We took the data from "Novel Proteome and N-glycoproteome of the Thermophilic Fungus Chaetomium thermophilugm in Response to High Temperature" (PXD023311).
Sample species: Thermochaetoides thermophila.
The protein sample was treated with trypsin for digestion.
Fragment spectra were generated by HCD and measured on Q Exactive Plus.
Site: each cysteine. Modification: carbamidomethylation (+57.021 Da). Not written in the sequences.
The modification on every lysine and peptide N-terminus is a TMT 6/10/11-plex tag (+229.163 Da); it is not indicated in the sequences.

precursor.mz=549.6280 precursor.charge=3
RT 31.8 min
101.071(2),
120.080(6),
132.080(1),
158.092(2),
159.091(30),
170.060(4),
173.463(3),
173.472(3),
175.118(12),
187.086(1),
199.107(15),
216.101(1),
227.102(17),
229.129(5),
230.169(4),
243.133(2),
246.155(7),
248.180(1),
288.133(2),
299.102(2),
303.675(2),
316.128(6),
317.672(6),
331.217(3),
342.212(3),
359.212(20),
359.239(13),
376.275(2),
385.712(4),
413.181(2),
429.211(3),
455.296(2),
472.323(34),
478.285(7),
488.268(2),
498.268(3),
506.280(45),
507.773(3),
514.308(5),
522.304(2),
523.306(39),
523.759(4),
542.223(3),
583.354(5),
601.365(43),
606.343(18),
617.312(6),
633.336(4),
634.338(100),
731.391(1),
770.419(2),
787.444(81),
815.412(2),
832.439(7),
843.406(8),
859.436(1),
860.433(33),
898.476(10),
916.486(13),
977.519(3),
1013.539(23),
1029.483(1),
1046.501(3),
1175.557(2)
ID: EFQPEWELLAR (almost certain)
Molecular formula: C74[13C]4H116N17[15N]O21
Calculated monoisotopic mass: 1645.8667 Da
Share of listed intensity explained: 87%
Bond coverage: 10 of 10
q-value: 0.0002
Protein's organism: Chaetomium thermophilum
Neutral mass: 1645.862 Da
Order not shown by the fragments: none
Annotation: imm Q (101.071), imm F (120.080), y1-NH3 (158.092), imm W (159.091), y1 (175.118), internal-PE-CO (199.107), internal-PE (227.102), y2-NH3 (229.129), tag ion (230.169), internal-EL (243.133), y2 (246.155), internal-EW-CO (288.133), internal-EW (316.128), a1 (331.217), y3-NH3 (342.212), b1 (359.212), y3 (359.239), y6-NH3^2 (385.712), internal-PEW (413.181), internal-WEL (429.211), y4-NH3 (455.296), y4 (472.323), a2 (478.285), b2-H2O (488.268), y8-H2O^2 (498.268), b2 (506.280), internal-PEWE (542.223), y5-H2O (583.354), y5 (601.365), a3 (606.343), b3-NH3 (617.312), b3 (634.338), b4 (731.391), y6-NH3 (770.419), y6 (787.444), a5 (832.439), b5-NH3 (843.406), b5 (860.433), y7-H2O (898.476), y7 (916.486), y8 (1013.539), b6-NH3 (1029.483), b7 (1175.557)